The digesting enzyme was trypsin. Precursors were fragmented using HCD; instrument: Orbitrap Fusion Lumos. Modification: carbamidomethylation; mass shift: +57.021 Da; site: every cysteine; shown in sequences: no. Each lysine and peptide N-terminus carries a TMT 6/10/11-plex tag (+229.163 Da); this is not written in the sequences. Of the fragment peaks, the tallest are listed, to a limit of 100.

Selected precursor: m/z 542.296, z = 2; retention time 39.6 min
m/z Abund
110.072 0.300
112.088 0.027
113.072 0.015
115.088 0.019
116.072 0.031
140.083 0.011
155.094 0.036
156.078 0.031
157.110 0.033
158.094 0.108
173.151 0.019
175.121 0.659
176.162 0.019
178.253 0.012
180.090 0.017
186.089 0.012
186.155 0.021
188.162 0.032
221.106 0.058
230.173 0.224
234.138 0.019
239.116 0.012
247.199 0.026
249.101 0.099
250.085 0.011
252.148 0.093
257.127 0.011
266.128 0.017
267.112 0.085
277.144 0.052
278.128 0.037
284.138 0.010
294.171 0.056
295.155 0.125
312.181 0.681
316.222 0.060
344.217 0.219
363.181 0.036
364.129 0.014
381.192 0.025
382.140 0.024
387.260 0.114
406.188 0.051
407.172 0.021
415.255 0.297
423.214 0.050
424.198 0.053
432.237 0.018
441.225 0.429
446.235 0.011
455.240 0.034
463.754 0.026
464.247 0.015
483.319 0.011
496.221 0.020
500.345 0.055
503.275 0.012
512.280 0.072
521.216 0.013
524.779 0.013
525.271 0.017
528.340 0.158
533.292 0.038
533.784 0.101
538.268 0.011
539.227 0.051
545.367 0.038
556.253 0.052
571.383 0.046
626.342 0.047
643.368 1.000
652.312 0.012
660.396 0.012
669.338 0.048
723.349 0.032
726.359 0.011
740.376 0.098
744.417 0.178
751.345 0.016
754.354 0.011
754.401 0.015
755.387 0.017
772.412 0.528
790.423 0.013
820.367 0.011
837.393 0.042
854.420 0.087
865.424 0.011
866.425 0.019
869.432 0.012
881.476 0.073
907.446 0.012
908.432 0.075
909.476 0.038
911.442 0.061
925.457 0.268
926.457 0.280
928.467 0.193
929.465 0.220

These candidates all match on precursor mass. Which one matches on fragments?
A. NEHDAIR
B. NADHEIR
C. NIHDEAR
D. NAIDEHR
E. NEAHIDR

D, i.e. NAIDEHR. A count of matched b and y ions gives 6 for A, 7 for B, 5 for C, 13 for D and 5 for E.

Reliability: high, 99%
Annotation: 110.07 [Imm-H], 112.09 [Imm-R-NH3], 157.11 [y1-H2O], 158.09 [y1-NH3], 175.12 [y1], 230.17 [cleaved tag], 239.12 [internal-EH-CO], 249.10 [internal-EH-H2O], 267.11 [internal-EH], 294.17 [y2-H2O], 295.16 [y2-NH3], 312.18 [y2], 316.22 [a1], 344.22 [b1], 364.13 [internal-DEH-H2O], 382.14 [internal-DEH], 387.26 [a2], 415.26 [b2], 423.21 [y3-H2O], 424.20 [y3-NH3], 441.23 [y3], 446.24 [b6-H2O 2+], 455.24 [b6 2+], 500.35 [a3], 528.34 [b3], 533.29 [parent-H2O 2+], 533.78 [parent-NH3 2+], 539.23 [y4-NH3], 556.25 [y4], 626.34 [b4-NH3], 643.37 [b4], 652.31 [y5-NH3], 669.34 [y5], 723.35 [y6-NH3], 740.38 [y6], 744.42 [a5], 754.40 [b5-H2O], 755.39 [b5-NH3], 772.41 [b5], 881.48 [a6], 909.48 [b6]